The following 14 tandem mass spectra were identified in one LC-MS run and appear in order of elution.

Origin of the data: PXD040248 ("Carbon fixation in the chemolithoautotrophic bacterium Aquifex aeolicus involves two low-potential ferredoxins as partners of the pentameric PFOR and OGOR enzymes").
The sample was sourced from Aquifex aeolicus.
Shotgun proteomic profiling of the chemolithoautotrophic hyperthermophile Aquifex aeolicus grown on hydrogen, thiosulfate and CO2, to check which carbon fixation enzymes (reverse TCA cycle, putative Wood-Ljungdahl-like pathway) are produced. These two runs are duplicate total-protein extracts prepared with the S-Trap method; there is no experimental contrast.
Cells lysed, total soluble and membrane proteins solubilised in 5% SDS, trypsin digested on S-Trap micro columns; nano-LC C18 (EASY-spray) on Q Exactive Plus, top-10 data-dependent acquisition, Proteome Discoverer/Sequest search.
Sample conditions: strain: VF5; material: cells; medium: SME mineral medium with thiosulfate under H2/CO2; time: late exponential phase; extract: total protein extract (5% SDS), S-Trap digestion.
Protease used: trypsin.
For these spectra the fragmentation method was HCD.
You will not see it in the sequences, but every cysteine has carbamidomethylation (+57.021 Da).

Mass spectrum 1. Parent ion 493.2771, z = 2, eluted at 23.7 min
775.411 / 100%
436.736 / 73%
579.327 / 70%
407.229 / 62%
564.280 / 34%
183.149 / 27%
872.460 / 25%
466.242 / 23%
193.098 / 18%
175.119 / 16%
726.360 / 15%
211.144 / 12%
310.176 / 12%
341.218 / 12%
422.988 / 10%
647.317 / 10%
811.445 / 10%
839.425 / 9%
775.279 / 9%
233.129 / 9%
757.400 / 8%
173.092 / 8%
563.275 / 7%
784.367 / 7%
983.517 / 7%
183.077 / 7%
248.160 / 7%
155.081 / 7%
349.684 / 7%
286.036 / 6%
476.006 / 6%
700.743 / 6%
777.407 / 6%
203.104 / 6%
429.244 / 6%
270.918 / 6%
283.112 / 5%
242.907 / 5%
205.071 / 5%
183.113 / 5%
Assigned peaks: 775.411 y6, 436.736 y7(2+), 579.327 b5, 407.229 y3, 183.149 a2, 872.460 y7, 466.242 internal-PPRD, 726.360 internal-PPRDPY, 211.144 b2, 310.176 y2, 757.400 y6-H2O
Proposed sequence: LPPRDPYK
Reliability: 99%
Formula: C46H72N12O12; Share of listed intensity explained: 62%; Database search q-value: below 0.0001

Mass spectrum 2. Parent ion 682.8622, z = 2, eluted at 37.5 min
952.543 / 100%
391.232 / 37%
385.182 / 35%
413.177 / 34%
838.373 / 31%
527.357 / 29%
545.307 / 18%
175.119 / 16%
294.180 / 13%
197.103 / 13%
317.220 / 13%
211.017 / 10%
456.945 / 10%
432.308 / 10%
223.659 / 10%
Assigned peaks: 952.543 y9, 385.182 a4, 413.177 b4, 838.373 b8, 527.357 y5, 545.307 y10(2+), 317.220 y3
Proposed sequence: TSSHPEAQPIGLK
Reliability: 90%
Formula: C59H97N17O20; Share of listed intensity explained: 68%; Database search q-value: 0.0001

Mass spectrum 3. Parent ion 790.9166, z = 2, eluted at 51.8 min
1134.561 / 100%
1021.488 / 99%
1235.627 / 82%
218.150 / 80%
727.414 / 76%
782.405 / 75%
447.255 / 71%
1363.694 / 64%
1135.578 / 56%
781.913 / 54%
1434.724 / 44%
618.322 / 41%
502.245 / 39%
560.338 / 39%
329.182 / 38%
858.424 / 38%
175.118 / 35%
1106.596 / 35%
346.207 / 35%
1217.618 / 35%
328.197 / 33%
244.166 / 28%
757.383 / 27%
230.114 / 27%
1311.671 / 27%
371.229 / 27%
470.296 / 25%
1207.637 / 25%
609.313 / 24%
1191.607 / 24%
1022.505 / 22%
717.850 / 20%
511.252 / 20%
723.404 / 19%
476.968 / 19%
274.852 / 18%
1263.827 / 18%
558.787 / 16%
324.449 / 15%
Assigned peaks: 1134.561 b9, 1021.488 b8, 1235.627 b10, 218.150 y2, 782.405 p-NH3(2+), 447.255 y4, 1363.694 b11, 781.913 p-H2O(2+), 1434.724 b12, 618.322 b10(2+), 502.245 b8-H2O(2+), 560.338 y5, 329.182 y3-NH3, 858.424 b7, 346.207 y3, 1217.618 b10-H2O, 328.197 y3-H2O, 757.383 b6, 230.114 internal-TQ, 1207.637 a10, 609.313 b10-H2O(2+), 717.850 b12(2+), 511.252 b8(2+), 723.404 y6, 558.787 b9-H2O(2+)
Proposed sequence: LREETQTYLTQAK
Reliability: 99%
Formula: C68H113N19O24; Share of listed intensity explained: 73%; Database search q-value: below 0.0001

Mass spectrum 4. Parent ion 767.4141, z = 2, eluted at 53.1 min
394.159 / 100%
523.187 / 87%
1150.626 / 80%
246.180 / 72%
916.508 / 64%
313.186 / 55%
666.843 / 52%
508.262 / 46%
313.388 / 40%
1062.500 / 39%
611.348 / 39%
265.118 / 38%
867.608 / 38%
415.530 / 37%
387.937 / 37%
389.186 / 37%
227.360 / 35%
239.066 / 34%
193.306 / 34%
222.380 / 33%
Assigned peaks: 1150.626 y10, 246.180 y2, 916.508 y8, 313.186 b3, 666.843 y12-NH3(2+)
Proposed sequence: IAQAYAGKEDQLVK
Reliability: 90%
Formula: C68H112N18O22; Share of listed intensity explained: 32%; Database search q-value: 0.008

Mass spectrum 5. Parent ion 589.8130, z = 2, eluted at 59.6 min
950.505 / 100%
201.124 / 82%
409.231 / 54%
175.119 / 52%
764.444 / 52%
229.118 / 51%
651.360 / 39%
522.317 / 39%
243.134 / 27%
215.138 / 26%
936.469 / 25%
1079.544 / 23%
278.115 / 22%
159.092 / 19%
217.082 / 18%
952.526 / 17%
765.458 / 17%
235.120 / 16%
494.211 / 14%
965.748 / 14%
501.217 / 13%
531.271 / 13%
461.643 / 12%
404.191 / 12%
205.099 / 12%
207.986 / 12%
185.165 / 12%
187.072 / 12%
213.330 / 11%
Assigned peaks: 950.505 y8, 201.124 a2, 409.231 y3, 175.119 y1, 764.444 y6, 229.118 b2, 651.360 y5, 522.317 y4, 243.134 internal-EL, 215.138 internal-EL-CO, 1079.544 y9, 235.120 internal-PH, 531.271 y9-H2O(2+), 187.072 internal-EG
Proposed sequence: VEGELELPHR
Reliability: 99%
Formula: C51H83N15O17; Share of listed intensity explained: 72%; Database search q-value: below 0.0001

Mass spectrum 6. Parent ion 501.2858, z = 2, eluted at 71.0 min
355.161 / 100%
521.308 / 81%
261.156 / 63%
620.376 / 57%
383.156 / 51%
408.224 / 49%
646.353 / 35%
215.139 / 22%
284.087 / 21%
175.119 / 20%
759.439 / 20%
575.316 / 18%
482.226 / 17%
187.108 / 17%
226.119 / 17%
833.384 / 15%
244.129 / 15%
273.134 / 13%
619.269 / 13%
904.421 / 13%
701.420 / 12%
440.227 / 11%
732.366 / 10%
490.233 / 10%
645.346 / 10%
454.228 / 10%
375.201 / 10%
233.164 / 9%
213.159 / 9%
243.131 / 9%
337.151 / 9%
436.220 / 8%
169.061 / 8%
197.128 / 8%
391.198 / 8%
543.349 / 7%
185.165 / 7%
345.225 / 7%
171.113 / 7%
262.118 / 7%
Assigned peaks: 646.353 y6, 215.139 a2, 175.119 y1, 759.439 y7, 575.316 y5, 243.131 b2, 345.225 y3
Proposed sequence: ELIATEGLR
Reliability: 99%
Formula: C43H76N12O15; Share of listed intensity explained: 16%; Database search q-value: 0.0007

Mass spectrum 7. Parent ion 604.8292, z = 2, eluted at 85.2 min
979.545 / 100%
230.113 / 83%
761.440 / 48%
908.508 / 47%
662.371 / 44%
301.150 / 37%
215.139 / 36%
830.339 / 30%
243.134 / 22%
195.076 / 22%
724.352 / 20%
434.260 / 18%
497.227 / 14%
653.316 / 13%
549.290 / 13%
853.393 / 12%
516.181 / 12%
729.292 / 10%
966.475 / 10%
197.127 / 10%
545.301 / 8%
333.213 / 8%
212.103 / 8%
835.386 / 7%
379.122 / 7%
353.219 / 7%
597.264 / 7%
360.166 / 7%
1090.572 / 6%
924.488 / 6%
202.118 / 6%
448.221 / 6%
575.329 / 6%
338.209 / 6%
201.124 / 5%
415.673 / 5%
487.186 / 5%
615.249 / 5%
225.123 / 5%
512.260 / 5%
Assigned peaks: 979.545 y9, 230.113 b2, 761.440 y7, 908.508 y8, 662.371 y6, 301.150 b3, 434.260 y4, 549.290 y5, 545.301 y10-H2O(2+), 333.213 y3, 212.103 b2-H2O, 1090.572 y10-NH3, 202.118 a2, 448.221 b4
Proposed sequence: TQAFVLDTSVK
Reliability: 99%
Formula: C54H89N13O18; Share of listed intensity explained: 59%; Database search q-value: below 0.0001

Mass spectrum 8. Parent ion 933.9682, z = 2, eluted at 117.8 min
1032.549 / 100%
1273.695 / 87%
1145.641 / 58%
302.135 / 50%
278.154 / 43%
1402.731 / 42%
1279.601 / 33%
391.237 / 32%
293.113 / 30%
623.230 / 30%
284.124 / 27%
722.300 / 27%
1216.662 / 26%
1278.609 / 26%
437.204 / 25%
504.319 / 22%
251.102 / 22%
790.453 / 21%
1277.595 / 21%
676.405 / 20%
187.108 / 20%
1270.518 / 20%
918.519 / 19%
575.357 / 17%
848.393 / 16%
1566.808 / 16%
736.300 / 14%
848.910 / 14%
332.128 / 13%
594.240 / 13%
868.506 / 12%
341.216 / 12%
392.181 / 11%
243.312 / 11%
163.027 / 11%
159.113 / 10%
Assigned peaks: 1032.549 y9, 1273.695 y12, 1145.641 y10, 302.135 b3, 278.154 y2, 1402.731 y13, 391.237 y3, 293.113 internal-YE, 284.124 b3-H2O, 722.300 b7, 1216.662 y11, 504.319 y4, 790.453 y7, 676.405 y6, 187.108 b2, 575.357 y5, 594.240 b5, 159.113 a2
Proposed sequence: VSDYEGAINQNTALLMK
Reliability: 99%
Formula: C80H131N21O28S; Share of listed intensity explained: 67%; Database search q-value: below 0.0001

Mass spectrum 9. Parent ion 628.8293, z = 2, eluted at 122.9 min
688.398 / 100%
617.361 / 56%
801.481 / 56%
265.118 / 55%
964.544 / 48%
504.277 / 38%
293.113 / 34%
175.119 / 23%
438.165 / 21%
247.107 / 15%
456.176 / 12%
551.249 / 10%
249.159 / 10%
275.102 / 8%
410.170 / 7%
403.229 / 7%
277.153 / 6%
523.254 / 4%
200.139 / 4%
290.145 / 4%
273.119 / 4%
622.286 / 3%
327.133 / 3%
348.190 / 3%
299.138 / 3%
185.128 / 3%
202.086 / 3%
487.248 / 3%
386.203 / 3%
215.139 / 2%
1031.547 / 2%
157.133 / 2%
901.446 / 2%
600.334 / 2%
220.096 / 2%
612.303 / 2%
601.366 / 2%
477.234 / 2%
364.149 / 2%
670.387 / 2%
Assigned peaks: 688.398 y6, 617.361 y5, 801.481 y7, 265.118 a2, 964.544 y8, 504.277 y4, 293.113 b2, 175.119 y1, 438.165 b3-H2O, 456.176 b3, 551.249 b4-H2O, 249.159 internal-YL-CO, 275.102 b2-H2O, 403.229 y3, 277.153 internal-YL, 290.145 y2, 273.119 y2-NH3, 622.286 b5-H2O, 327.133 internal-YY, 348.190 internal-YLA, 299.138 internal-YY-CO, 185.128 internal-LA, 487.248 y4-NH3, 386.203 y3-NH3, 215.139 internal-IT, 157.133 internal-LA-CO, 600.334 y5-NH3, 670.387 y6-H2O
Proposed sequence: EYYLAITLDR
Reliability: 99%
Formula: C58H89N13O18; Share of listed intensity explained: 92%; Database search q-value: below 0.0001

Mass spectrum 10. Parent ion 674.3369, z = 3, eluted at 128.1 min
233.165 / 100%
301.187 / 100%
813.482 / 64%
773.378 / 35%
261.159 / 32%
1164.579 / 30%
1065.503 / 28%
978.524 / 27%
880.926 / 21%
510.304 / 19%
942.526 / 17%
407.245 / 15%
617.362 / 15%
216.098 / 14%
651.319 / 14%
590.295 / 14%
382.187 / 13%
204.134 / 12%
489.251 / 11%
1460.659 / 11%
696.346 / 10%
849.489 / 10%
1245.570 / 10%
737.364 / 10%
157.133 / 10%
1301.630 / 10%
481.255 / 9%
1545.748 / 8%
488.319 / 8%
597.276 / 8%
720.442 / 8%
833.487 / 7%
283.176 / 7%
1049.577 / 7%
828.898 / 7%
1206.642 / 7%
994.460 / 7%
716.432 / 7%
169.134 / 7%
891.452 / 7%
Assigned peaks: 233.165 a2, 301.187 y3, 773.378 y14(2+), 261.159 b2, 1164.579 y11, 1065.503 y10, 880.926 y16(2+), 216.098 internal-SQ, 651.319 y12(2+), 590.295 y6, 382.187 internal-PFH, 204.134 y2, 489.251 y5, 737.364 y7, 1301.630 y12, 481.255 internal-PFHV, 1545.748 y14, 283.176 y3-H2O, 828.898 y15-NH3(2+), 994.460 y9
Proposed sequence: FLSQPFHVAEQFTGMPGK
Reliability: 99%
Formula: C94H137N23O25S; Share of listed intensity explained: 64%; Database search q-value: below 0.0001

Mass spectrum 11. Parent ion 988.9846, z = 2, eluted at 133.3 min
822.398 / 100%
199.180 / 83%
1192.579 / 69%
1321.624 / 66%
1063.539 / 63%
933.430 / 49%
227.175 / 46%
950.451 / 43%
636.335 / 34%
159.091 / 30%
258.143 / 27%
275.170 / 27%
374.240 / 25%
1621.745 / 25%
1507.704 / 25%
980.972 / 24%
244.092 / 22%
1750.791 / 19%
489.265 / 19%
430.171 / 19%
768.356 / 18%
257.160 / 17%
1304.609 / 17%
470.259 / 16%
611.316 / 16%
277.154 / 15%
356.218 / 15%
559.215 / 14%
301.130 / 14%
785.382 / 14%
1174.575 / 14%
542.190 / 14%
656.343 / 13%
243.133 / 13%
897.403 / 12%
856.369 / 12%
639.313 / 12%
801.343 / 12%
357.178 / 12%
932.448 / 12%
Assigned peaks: 822.398 y7, 199.180 a2, 1192.579 y10, 1321.624 y11, 1063.539 y9, 933.430 y8-NH3, 227.175 b2, 950.451 y8, 636.335 y5, 159.091 imm. W, 258.143 y2-NH3, 275.170 y2, 374.240 y3, 1621.745 y13, 1507.704 y12, 244.092 internal-EN, 1750.791 y14, 489.265 y4, 430.171 internal-ENW, 768.356 b6-NH3, 257.160 y2-H2O, 1304.609 y11-NH3, 470.259 b4, 356.218 b3, 559.215 internal-ENWE, 301.130 internal-NW, 785.382 b6, 1174.575 y10-H2O, 656.343 b5, 243.133 internal-IE, 897.403 b7-NH3, 639.313 b5-NH3, 357.178 internal-IEN, 932.448 y15(2+)
Proposed sequence: LIENWEELQGEFDVQK
Reliability: 99%
Formula: C89H133N21O30; Share of listed intensity explained: 92%; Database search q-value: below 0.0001

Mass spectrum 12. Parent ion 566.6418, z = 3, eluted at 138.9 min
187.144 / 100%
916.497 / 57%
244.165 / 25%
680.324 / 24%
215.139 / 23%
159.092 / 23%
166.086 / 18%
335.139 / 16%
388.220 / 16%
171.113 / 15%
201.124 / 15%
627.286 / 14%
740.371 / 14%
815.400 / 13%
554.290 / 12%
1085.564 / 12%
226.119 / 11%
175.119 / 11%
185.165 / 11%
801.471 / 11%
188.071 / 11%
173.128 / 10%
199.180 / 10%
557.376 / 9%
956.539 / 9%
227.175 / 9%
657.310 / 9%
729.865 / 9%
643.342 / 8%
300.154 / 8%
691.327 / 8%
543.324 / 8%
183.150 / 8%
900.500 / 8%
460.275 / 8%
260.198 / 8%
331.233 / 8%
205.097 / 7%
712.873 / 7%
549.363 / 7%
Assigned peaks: 244.165 y2, 171.113 b2, 1085.564 y9, 643.342 y11(2+)
Proposed sequence: LGLESLEDLFSHIPK
Reliability: 90%
Formula: C78H124N18O24; Share of listed intensity explained: 10%; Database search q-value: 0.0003

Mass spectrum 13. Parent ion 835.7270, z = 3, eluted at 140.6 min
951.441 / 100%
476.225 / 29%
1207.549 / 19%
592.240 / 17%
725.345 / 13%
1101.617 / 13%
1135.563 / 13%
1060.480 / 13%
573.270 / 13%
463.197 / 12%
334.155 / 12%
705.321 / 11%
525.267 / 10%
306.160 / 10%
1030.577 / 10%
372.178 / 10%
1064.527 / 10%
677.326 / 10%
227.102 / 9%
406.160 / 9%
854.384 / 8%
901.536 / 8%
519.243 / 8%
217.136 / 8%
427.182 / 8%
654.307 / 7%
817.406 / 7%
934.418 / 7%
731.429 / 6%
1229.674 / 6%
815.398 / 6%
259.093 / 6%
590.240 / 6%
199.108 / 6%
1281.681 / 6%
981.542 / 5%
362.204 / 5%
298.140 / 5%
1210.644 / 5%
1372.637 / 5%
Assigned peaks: 951.441 y8, 476.225 y8(2+), 1207.549 b10, 725.345 y6, 1135.563 y10, 1060.480 b9, 573.270 b5, 525.267 y4, 1064.527 y9, 227.102 internal-PE, 854.384 y7, 217.136 a2, 427.182 internal-PEAE, 654.307 y5, 934.418 y8-NH3, 815.398 b7, 199.108 internal-PE-CO, 362.204 y3, 298.140 internal-PEA
Proposed sequence: MLDNVIEMNFYAIPEAEYTNK
Reliability: 99%
Formula: C112H169N25O36S2; Share of listed intensity explained: 61%; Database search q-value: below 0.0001
Apparently also in the isolation window: LDLTQAEAVAELISAK, 2+, precursor 836.47. Ions: 731.429 y7, 901.536 y9, 1030.577 y10, 1101.617 y11, 1229.674 y12

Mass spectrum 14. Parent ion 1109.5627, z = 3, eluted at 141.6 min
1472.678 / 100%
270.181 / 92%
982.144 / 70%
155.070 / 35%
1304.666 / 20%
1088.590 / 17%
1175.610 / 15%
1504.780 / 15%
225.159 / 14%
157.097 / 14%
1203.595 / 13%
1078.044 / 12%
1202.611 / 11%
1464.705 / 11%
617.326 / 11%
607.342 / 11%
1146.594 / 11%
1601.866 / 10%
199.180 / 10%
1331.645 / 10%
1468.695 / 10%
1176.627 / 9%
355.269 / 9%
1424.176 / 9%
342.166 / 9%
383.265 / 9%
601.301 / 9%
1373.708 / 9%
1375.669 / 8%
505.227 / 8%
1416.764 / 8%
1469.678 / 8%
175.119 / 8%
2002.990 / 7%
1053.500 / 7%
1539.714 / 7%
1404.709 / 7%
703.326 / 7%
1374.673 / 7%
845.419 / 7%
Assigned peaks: 270.181 b3, 157.097 b2, 617.326 y5, 1331.645 y11, 1468.695 y12, 355.269 a4, 1424.176 y24(2+), 383.265 b4, 1375.669 y23(2+), 175.119 y1, 1539.714 y13
Proposed sequence: GVLIPPSQFEAWFLTTAHEEEVIDEALER
Reliability: 90%
Formula: C152H228N36O48; Share of listed intensity explained: 28%; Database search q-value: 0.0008